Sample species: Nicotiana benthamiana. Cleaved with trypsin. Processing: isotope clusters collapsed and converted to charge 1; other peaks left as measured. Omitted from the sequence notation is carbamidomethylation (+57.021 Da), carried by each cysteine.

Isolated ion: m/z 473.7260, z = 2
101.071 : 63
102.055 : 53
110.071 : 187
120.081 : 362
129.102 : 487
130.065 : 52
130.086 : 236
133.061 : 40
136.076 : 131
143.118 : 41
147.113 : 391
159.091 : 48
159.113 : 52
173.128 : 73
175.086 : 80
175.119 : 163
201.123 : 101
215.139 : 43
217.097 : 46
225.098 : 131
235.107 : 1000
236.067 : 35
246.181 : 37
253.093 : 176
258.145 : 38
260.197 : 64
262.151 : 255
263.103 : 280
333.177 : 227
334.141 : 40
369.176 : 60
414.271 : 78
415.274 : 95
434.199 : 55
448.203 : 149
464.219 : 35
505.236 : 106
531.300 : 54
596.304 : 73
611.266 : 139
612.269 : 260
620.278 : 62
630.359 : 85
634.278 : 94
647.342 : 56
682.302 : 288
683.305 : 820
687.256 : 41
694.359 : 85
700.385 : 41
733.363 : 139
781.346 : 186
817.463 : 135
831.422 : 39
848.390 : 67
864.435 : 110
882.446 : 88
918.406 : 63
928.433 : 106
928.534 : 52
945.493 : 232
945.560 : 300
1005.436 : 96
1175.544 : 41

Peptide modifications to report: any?
Yes, the peptide is modified: oxidation on M4.

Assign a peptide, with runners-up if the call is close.
DHTM(ox)WLK, 0.98

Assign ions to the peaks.
ion	m/z
immonium H	110.071
y1-18	129.102
y1-17	130.086
y1	147.113
immonium W	159.091
a2	225.098
b2	253.093
y2	260.197
y5-64	630.359
b5	687.256
y5	694.359
y6	831.422

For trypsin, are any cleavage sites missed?
No missed sites.

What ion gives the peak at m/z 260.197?
Peak m/z 260.197 -> y2: the last 2 residues (LK), charge 1+.

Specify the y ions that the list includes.
y1, y2, y5 and y6.

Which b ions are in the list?
b2 and b5.